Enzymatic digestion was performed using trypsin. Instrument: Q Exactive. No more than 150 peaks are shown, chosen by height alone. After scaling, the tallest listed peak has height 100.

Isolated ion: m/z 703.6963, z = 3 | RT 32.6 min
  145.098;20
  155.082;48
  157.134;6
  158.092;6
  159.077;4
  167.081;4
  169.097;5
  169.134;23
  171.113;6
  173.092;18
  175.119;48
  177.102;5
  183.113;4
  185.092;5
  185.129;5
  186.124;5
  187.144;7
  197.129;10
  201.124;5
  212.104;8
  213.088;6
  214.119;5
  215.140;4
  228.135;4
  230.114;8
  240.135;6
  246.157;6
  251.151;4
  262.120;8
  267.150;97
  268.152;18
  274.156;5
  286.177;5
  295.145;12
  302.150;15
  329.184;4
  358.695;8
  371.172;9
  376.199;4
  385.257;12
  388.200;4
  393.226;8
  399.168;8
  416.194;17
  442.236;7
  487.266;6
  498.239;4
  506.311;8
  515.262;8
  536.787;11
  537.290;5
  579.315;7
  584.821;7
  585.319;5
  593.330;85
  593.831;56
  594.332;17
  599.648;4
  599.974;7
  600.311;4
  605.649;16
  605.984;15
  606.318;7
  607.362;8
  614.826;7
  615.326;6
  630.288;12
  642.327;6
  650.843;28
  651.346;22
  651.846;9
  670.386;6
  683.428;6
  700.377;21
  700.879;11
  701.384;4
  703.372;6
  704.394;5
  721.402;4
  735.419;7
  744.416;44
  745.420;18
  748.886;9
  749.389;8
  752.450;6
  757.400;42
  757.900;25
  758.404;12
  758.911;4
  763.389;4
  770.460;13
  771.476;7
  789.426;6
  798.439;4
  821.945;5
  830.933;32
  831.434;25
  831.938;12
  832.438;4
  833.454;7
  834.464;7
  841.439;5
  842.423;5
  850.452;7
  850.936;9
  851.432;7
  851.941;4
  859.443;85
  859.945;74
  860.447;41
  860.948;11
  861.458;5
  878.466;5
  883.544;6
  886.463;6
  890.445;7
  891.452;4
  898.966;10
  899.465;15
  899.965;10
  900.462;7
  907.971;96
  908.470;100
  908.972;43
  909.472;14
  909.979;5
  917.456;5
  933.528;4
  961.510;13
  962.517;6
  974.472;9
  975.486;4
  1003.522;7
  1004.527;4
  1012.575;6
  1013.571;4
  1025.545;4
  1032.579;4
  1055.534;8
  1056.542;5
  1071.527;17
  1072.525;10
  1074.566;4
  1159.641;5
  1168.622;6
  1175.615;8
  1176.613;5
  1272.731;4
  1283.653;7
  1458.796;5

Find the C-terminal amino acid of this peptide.
R (arginine).

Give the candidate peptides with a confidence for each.
FFPGFNVDLGRDHTLFAR (99%)

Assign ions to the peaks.
155.082  internal-PG
158.092  y1-NH3
171.113  internal-LG
175.119  y1
186.124  internal-NV-CO
187.144  internal-TL-CO
197.129  internal-TL-H2O
214.119  internal-NV
215.140  internal-TL
246.157  y2
262.120  internal-FN
267.150  a2
268.152  a2 iso1
295.145  b2
302.150  internal-FPG
376.199  y3-NH3
393.226  y3
416.194  internal-PGFN
506.311  y4
515.262  internal-PGFNV
536.787  y9++
537.290  y9++ iso1
584.821  y10-NH3++
585.319  y10-NH3++ iso1
593.330  y10++
593.831  y10++ iso1
594.332  y10++ iso2
605.649  y16+++
605.984  y16+++ iso1
606.318  y16+++ iso2
607.362  y5
630.288  internal-PGFNVD
642.327  y11-NH3++
650.843  y11++
651.346  y11++ iso1
651.846  y11++ iso2
700.377  y12++
700.879  y12++ iso1
701.384  y12++ iso2
744.416  y6
745.420  y6 iso1
748.886  y13-NH3++
749.389  y13-NH3++ iso1
757.400  y13++
757.900  y13++ iso1
758.404  y13++ iso2
758.911  y13++ iso3
830.933  y14++
831.434  y14++ iso1
831.938  y14++ iso2
832.438  y14++ iso3
841.439  y7-H2O
842.423  y7-NH3
850.936  y15-NH3++
851.432  y15-NH3++ iso1
851.941  y15-NH3++ iso2
859.443  y7
860.447  y7 iso1
861.458  y7 iso2
898.966  y16-H2O++
899.465  y16-NH3++
899.965  y16-NH3++ iso1
900.462  y16-NH3++ iso2
907.971  y16++
908.470  y16++ iso1
908.972  y16++ iso2
909.472  y16++ iso3
1055.534  y9-NH3
1056.542  y9-NH3 iso1
1168.622  y10-NH3
1283.653  y11-NH3